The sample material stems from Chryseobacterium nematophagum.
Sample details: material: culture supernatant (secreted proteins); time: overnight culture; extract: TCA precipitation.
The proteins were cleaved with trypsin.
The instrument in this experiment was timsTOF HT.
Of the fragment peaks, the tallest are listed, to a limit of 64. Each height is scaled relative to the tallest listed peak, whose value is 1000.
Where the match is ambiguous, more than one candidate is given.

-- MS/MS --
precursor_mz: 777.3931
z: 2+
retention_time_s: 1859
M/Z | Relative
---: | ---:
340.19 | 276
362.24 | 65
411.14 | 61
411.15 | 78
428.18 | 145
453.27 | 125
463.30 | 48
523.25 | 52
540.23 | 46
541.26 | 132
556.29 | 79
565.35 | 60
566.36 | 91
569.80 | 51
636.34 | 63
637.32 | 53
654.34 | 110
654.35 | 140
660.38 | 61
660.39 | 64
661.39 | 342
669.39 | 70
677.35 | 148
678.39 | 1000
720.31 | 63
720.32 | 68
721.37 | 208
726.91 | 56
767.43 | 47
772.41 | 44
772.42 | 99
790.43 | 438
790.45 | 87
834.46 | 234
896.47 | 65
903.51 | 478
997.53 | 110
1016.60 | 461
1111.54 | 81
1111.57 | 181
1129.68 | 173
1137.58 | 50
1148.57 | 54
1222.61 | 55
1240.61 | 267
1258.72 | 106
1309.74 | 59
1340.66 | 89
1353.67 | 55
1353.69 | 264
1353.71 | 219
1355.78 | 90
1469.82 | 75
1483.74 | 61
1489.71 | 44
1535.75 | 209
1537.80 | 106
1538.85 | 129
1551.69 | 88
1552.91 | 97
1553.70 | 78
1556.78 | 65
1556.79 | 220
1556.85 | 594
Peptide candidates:
- AEIENYIEETSKK [99%]
Elemental formula: C67H108N16O26
Monoisotopic mass: 1552.7621 Da
Precursor mass error: +6.2 ppm
Cleavages seen: 8 of 12
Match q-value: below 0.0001
Protein match: Leucine--tRNA ligase (leuS, A0A3M7TJ54)
Taxon: Chryseobacterium nematophagum
Measured neutral mass: 1552.772 Da
Residues whose order the peaks leave open: A1-E2, S11-K13
Fragment assignments: {"y3": 362.24, "y4": 463.30, "b5-NH3": 540.23, "y9^2": 556.29, "y11^2": 677.35, "b6": 720.32, "y6": 721.37, "y7": 834.46, "y8": 997.53, "y9": 1111.57, "y10-H2O": 1222.61, "y10": 1240.61, "y11": 1353.69}